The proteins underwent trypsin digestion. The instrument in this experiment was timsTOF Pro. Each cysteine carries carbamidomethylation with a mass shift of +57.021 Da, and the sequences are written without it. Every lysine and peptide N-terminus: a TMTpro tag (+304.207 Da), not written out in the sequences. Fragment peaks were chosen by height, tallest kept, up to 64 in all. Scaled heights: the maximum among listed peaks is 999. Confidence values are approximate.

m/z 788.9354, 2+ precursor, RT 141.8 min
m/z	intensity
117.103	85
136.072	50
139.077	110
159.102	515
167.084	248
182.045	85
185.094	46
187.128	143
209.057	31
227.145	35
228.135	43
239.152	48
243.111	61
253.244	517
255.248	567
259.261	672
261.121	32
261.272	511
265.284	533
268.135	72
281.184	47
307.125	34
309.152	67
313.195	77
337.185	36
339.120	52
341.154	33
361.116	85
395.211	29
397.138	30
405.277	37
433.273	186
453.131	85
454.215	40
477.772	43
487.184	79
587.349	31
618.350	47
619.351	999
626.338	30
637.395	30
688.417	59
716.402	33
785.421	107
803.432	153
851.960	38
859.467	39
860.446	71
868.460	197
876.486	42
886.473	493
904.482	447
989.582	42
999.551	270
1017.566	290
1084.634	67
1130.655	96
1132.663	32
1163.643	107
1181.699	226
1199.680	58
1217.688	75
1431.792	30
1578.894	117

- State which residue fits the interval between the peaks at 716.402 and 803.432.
  Subtraction gives 87.030, which matches the residue mass of serine (S) (87.032).

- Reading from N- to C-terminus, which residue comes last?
  Asparagine, N.

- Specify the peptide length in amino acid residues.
  Residues: 12.

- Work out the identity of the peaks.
  261.121 y2; 433.273 b2; 619.351 b3; 716.402 b4; 803.432 b5; 904.482 b6; 1017.566 b7; 1130.655 b8; 1217.688 b9; 785.421 b5-H2O; 886.473 b6-H2O; 999.551 b7-H2O; 1199.680 b9-H2O; 405.277 a2; 876.486 a6

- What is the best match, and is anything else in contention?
  GAWPSTLLSVQN, probability 99%